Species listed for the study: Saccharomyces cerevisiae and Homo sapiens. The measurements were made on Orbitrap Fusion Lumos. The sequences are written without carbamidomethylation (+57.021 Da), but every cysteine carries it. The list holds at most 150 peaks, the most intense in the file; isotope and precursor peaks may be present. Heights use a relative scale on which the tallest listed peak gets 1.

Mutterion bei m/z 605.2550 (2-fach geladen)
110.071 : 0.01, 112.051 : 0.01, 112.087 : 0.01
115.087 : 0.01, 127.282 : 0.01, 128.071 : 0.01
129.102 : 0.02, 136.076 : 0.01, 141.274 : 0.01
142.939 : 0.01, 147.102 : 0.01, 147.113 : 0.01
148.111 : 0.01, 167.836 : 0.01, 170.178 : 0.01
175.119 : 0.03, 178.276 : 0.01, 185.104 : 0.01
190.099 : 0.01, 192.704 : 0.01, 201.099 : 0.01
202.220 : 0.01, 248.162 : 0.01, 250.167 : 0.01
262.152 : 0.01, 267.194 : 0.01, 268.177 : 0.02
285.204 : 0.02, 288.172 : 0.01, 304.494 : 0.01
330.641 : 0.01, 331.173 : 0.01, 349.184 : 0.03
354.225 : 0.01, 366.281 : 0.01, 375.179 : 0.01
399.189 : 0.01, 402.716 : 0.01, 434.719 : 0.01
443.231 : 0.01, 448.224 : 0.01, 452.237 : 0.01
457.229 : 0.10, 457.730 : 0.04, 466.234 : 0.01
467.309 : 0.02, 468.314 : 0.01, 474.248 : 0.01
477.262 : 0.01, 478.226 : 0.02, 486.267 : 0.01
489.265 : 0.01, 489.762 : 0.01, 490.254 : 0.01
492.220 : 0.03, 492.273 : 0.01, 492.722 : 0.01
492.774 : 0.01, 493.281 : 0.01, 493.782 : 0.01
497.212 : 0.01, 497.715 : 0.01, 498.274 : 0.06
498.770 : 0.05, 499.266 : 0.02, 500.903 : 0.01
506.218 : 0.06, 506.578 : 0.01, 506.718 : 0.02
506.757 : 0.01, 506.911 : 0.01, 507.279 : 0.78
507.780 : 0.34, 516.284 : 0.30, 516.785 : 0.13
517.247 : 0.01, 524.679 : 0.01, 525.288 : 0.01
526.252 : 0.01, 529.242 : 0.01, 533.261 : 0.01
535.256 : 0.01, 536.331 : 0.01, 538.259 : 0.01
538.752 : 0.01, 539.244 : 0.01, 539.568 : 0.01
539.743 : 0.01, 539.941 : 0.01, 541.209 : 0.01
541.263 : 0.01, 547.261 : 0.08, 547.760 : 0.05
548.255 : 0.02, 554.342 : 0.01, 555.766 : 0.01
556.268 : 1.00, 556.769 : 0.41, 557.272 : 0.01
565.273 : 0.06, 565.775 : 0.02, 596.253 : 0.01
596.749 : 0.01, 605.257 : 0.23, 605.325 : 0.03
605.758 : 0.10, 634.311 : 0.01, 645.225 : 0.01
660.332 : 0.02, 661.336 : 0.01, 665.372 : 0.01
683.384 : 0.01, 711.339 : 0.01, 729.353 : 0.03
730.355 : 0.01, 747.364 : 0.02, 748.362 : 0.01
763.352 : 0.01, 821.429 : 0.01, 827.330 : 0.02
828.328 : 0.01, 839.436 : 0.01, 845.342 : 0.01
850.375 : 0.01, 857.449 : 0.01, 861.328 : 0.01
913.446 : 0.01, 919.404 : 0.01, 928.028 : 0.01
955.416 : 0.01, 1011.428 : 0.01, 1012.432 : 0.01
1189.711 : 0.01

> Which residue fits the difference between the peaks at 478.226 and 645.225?
The gap amounts to 166.999; the matching residue is serine (S) with phosphorylation at residue mass 166.998.

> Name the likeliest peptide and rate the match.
{"KRS(ph)IS(ph)ESSR": 0.98}

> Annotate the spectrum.
112.087 = immonium R-NH3; 175.119 = y1; 262.152 = y2; 267.194 = b2-H2O; 268.177 = b2-NH3; 285.204 = b2; 331.173 = y3-H2O; 349.184 = y3; 354.225 = b3-H3PO4; 467.309 = b4-H3PO4; 468.314 = b4-H3PO4 isotope; 478.226 = y4; 492.220 = y8-H3PO4++; 492.722 = y8-H3PO4++ isotope; 541.209 = y8++; 556.268 = precursor-H3PO4++; 556.769 = precursor-H3PO4++ isotope; 557.272 = precursor-H3PO4++ 2nd isotope; 596.253 = precursor-H2O++; 596.749 = precursor-H2O++ isotope; 605.257 = precursor++; 605.758 = precursor++ isotope; 634.311 = b5-H3PO4; 645.225 = y5; 660.332 = y6-H3PO4; 661.336 = y6-H3PO4 isotope; 763.352 = b6-H3PO4; 827.330 = y7-H3PO4; 828.328 = y7-H3PO4 isotope; 850.375 = b7-H3PO4; 861.328 = b6

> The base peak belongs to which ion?
The peak at m/z 556.268 comes from precursor-H3PO4++, that is, the whole peptide after loss of phosphoric acid.

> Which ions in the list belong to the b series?
b2 and b6.